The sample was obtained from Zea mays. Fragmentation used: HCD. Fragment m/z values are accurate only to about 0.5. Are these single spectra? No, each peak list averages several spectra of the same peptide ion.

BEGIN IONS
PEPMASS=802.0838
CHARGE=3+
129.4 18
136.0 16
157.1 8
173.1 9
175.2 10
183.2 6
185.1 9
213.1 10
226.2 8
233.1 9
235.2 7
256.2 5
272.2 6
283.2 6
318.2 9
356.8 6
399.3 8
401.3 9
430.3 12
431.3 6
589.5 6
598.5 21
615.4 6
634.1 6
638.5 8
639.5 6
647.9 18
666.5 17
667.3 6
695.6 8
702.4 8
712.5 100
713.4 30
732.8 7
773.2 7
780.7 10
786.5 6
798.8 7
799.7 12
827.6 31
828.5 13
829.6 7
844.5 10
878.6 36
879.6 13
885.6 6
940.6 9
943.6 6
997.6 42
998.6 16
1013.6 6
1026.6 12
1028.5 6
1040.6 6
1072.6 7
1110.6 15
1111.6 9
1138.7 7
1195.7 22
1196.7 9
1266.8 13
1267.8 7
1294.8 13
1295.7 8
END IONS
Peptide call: RLPNGQPDPYGVLGLDPANPASR (99%)
Mods: none; Theoretical neutral mass: 2403.2295 Da; Order taken from the database: R1-Q6, P7-D8, P9-Y10, A18-N19, P20-S22
Explained peaks:
| m/z | ion |
|---|---|
| 175.2 | y1 |
| 430.3 | y4 |
| 615.4 | y6 |
| 712.5 | y7 |
| 356.8 | y7²⁺ |
| 827.6 | y8 |
| 940.6 | y9 |
| 997.6 | y10 |
| 1110.6 | y11 |
| 1266.8 | y13 |
| 634.1 | y13²⁺ |
| 666.5 | b6 |
| 878.6 | b8 |
| 1138.7 | b10 |
| 1195.7 | b11 |
| 598.5 | b11²⁺ |
| 1294.8 | b12 |
| 647.9 | b12²⁺ |
| 732.8 | b14²⁺ |
| 157.1 | y1-H2O |
| 589.5 | b11-H2O²⁺ |
| 695.6 | b13-H2O²⁺ |
| 780.7 | b15-H2O²⁺ |
| 667.3 | b6+i |
| 713.4 | y7+i |
| 828.5 | y8+i |
| 879.6 | b8+i |
| 998.6 | y10+i |
| 1111.6 | y11+i |
| 1196.7 | b11+i |
| 1267.8 | y13+i |
| 1295.7 | b12+i |